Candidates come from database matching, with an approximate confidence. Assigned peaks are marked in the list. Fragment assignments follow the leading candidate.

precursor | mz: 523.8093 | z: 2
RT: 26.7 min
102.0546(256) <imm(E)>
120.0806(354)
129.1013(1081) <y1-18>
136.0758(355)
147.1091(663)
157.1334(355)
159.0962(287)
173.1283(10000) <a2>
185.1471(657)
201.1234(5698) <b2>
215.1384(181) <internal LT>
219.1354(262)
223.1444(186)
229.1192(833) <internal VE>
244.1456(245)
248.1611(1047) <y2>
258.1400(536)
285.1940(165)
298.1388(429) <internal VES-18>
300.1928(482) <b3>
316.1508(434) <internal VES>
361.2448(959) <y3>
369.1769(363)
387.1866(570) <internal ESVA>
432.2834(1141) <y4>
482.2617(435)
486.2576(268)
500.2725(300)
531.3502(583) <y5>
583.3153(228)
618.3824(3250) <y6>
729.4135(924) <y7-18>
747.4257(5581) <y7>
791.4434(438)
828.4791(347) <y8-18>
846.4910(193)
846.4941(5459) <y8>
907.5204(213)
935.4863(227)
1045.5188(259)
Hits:
1) SLVESVALTK (0.99)
Elemental formula: C46H83N11O16 | Calculated mass: 1045.6019 Da | Mass error: +2.0 ppm | Explained intensity: 85% | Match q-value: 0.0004 | Precursor neutral mass: 1045.604 Da

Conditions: Digestion enzyme: trypsin.